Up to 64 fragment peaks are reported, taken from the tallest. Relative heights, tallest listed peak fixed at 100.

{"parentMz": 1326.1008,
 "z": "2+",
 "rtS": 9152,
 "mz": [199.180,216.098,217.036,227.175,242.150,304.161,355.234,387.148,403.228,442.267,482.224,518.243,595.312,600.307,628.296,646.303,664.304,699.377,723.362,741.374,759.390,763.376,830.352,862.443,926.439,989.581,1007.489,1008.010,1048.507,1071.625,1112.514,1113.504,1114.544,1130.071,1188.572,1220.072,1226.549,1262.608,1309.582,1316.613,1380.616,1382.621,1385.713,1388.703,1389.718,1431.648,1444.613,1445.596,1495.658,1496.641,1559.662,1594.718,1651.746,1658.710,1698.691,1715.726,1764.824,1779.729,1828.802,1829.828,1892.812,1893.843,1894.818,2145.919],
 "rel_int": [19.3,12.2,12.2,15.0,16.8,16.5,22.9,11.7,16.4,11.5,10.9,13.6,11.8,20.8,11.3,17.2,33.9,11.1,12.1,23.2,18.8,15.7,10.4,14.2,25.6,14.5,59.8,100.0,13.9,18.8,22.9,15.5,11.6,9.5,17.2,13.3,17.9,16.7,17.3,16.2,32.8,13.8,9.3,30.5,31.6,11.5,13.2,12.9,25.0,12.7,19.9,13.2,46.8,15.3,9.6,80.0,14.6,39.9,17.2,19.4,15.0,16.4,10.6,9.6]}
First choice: ILQSSTEIGYDAM(ox)NGEYVNM(ox)VER (prob. 0.99)
Formula: C111H175N29O42S2
Precursor mass error: -0.8 ppm
Matched intensity: 44%
Bond coverage: 14 of 22
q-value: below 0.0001
Source protein: 60 kDa heat shock protein, mitochondrial (hspd1, Q803B0)
Neutral mass: 2650.187 Da
Residues whose order the peaks leave open: S5-E7, G9-Y10, A12-M13, G15-E16, N19-M20, E22-R23
What each peak is:
304.161: y2
403.228: y3
664.304: y5
763.376: y6
926.439: y7
1112.514: y9
1226.549: y10
1444.613: y12
1559.662: y13
1779.729: y15
1892.812: y16
227.175: b2
355.234: b3
442.267: b4
759.390: b7
600.307: y5-CH4SO
646.303: y5-H2O
699.377: y6-CH4SO
862.443: y7-CH4SO
1048.507: y9-CH4SO
1309.582: y11-CH4SO
1380.616: y12-CH4SO
1658.710: y14-CH4SO
1715.726: y15-CH4SO
741.374: b7-H2O
199.180: a2

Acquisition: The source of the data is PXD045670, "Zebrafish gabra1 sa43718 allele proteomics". Sample organism: Danio rerio. TCA precipitation, PreOmics iST tryptic digestion, C18 nanoLC (180 min gradient), Q Exactive Plus DDA top10 positive mode, label-free spectral counts. Digested with trypsin.